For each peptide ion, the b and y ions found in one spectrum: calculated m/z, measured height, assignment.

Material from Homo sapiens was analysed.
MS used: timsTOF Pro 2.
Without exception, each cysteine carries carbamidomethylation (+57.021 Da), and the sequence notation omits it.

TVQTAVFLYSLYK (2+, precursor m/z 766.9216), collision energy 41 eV
[310.176] 30 [y_2]
[329.182] 44 [b_3]
[423.260] 40 [y_3]
[430.230] 27 [b_4]
[501.267] 20 [b_5]
[510.292] 10 [y_4]
[600.335] 25 [b_6]
[673.356] 46 [y_5]
[747.404] 30 [b_7]
[786.440] 100 [y_6]
[860.488] 26 [b_8]
[933.508] 37 [y_7]
[1023.551] 38 [b_9]
[1032.576] 28 [y_8]
[1103.614] 33 [y_9]
[1204.661] 49 [y_10]
[1332.720] 61 [y_11]

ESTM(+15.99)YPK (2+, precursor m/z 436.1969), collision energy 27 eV
[244.166] 69 [y_2]
[407.229] 55 [y_3]
[554.264] 100 [y_4]
[655.312] 70 [y_5]
[742.344] 51 [y_6]

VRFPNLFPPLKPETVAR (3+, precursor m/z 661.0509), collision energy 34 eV
[400.735] 50 [y_7++]
[554.330] 100 [y_10++]
[575.315] 75 [y_5]
[614.341] 81 [b_5]
[672.367] 64 [y_6]
[727.425] 54 [b_6]
[800.462] 75 [y_7]
[874.493] 46 [b_7]
[913.547] 68 [y_8]
[1010.599] 80 [y_9]
[1107.652] 47 [y_10]
[1181.683] 86 [b_10]
[1309.778] 31 [b_11]

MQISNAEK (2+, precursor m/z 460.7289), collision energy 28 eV
[260.106] 61 [b_2]
[461.235] 62 [y_4]
[548.267] 70 [y_5]
[661.352] 100 [y_6]
[789.410] 72 [y_7]

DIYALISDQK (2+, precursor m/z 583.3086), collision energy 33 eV
[275.171] 34 [y_2]
[392.182] 88 [b_3]
[463.219] 100 [b_4]
[477.230] 75 [y_4]
[576.303] 20 [b_5]
[590.314] 67 [y_5]
[689.387] 69 [b_6]
[703.398] 78 [y_6]
[774.436] 78 [y_7]
[937.499] 50 [y_8]

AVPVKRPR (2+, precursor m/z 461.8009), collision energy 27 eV
[367.234] 100 [b_4]
[428.273] 56 [y_3]
[556.368] 98 [y_4]
[651.430] 76 [b_6]
[655.436] 85 [y_5]
[752.489] 72 [y_6]

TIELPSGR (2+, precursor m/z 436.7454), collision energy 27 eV
[215.139] 31 [b_2]
[344.182] 56 [b_3]
[416.225] 100 [y_4]
[529.309] 42 [y_5]
[658.352] 54 [y_6]
[771.436] 36 [y_7]